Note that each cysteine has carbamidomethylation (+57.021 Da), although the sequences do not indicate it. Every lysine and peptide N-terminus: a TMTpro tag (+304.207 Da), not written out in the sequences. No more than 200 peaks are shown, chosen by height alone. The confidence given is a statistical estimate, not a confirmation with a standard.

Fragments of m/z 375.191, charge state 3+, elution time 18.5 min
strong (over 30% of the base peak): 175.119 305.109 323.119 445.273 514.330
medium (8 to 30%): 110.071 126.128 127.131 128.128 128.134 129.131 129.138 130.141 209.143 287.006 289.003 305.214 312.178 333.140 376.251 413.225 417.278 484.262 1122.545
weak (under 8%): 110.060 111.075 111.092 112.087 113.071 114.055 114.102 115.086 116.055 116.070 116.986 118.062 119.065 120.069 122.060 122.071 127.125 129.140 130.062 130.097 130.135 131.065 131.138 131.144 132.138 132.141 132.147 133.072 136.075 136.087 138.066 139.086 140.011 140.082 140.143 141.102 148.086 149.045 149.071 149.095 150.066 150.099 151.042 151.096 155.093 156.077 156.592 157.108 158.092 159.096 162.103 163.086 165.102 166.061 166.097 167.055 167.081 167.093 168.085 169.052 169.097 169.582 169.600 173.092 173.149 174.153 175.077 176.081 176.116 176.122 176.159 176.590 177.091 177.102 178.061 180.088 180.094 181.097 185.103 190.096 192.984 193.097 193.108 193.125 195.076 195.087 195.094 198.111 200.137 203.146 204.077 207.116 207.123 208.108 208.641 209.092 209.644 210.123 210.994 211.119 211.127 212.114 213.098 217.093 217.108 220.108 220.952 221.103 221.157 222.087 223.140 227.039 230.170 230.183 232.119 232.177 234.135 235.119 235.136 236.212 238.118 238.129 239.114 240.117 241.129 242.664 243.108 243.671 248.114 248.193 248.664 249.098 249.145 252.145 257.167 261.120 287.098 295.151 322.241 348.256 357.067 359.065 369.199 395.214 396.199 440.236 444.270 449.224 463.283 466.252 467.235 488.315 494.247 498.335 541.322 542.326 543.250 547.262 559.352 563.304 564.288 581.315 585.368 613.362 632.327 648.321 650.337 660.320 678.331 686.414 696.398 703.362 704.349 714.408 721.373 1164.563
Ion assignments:
y1 +R: 175.119
y2 +H: 312.178
y2^2: 156.592
y3 +T: 413.225
y3^2: 207.116
y4 +A: 484.262
y5 +P: 581.315
b2 +AS[Phospho]: 543.250
y1-18: 157.108
y1-17: 158.092
y2-17: 295.151
y3-18: 395.214
y3-17: 396.199
y3-18^2: 198.111
y4-18: 466.252
y4-17: 467.235
y5-18: 563.304
y5-17: 564.288
y6-98: 650.337
b2-98: 445.273
b3-98: 542.326
b4-98: 613.362
b5-98: 714.408
a1: 348.256
imm. H: 110.071
imm. R-17: 112.087
whole tag: 305.214
tag reporter: 126.128
tag reporter: 127.125
tag reporter: 127.131
tag reporter: 128.128
tag reporter: 128.134
tag reporter: 129.131
tag reporter: 129.138
tag reporter: 129.140
tag reporter: 130.135
tag reporter: 130.141
tag reporter: 131.138
tag reporter: 131.144
tag reporter: 132.138
tag reporter: 132.141
tag reporter: 132.147
imm. H+i: 111.075
y1-17+i: 159.096
y1+i: 176.122
Rank 1: AS[Phospho]PATHR - 0.99
Modifications: phosphorylation on S2; Molecular formula: C38[13C]7H76N13[15N]2O16P; Calculated monoisotopic mass: 1122.5508 Da; Intensity explained: 42%; Residues the ladder does not order: A1-S2

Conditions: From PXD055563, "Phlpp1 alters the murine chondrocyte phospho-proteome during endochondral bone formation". organism=Mus musculus. Sample conditions: material: chondrocytes; extract: phosphopeptide enriched (Fe-NTA); fraction: 09. Proteins were digested with trypsin. The instrument used was Orbitrap Fusion Lumos.